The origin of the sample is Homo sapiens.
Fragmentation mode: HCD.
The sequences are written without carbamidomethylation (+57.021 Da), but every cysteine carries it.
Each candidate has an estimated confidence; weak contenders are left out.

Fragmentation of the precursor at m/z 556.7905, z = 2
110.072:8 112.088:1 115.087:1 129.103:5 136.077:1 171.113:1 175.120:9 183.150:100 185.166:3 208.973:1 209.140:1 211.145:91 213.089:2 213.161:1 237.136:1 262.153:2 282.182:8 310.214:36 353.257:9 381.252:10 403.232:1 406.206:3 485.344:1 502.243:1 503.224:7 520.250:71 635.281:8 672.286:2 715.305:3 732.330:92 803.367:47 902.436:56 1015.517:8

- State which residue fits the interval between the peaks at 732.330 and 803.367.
  Measured gap 71.037 versus residue mass 71.037: a match to alanine (A).

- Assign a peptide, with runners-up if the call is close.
  PLVAPDNGSSR (confidence 99%)

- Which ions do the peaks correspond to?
  R-NH3 immonium	112.09
internal VA	171.11
y1	175.12
a2	183.15
internal LV-CO	185.17
b2	211.15
internal PD	213.09
internal LV	213.16
y2	262.15
b3	310.21
a4	353.26
b4	381.25
y4	406.21
y5-H2O	502.24
y5-NH3	503.22
y5	520.25
y6	635.28
y7-NH3	715.31
y7	732.33
y8	803.37
y9	902.44
y10	1015.52

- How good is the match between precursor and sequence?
  Expected m/z 556.7884; deviation +3.8 ppm.

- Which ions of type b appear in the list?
  b2, b3 and b4.